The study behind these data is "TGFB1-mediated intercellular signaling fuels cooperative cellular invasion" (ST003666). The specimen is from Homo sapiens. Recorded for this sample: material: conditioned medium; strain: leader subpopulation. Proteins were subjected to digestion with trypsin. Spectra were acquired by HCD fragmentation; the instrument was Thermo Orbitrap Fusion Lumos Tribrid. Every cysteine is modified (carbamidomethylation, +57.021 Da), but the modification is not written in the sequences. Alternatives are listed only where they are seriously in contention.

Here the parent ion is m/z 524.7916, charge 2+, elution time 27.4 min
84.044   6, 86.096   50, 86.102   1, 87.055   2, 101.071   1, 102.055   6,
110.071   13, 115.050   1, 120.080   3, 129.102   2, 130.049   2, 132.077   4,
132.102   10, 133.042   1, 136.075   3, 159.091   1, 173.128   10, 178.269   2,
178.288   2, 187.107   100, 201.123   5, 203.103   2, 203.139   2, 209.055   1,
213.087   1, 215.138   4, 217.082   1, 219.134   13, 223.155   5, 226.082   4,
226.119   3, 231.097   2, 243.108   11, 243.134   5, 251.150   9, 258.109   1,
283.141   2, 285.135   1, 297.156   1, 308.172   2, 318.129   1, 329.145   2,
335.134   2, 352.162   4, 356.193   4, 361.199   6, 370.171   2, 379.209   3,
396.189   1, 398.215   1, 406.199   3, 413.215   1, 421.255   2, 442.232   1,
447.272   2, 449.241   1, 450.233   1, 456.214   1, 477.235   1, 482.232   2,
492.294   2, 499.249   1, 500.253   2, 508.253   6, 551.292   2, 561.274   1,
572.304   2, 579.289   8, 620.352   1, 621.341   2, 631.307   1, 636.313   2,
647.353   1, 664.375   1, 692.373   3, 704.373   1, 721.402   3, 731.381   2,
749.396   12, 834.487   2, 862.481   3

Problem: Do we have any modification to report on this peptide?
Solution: No, none to report.

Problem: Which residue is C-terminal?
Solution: Alanine, symbol A.

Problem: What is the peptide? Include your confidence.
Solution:
1. HLQEALGLPA	high, 99%

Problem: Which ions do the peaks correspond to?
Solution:
mz,ion
187.107,y2
251.150,b2
379.209,b3
508.253,b4
579.289,b5
692.373,b6
749.396,b7
862.481,b8
361.199,b3-H2O
561.274,b5-H2O
731.381,b7-H2O
223.155,a2
551.292,a5
664.375,a6
721.402,a7
834.487,a8
258.109,int(QE)
329.145,int(QEA)
442.232,int(LQEA)
84.044,imm E-H2O
86.096,imm L/I
101.071,imm Q
102.055,imm E
110.071,imm H

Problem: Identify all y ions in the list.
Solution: y2.

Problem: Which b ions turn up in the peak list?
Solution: b2, b3, b4, b5, b6, b7 and b8.

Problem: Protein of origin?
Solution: C-type lectin domain family 11 member A (CLEC11A, Q9Y240), residues 50 to 59.

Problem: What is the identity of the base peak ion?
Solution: At m/z 187.107: y2, corresponding to the last 2 residues (PA), charge 1+.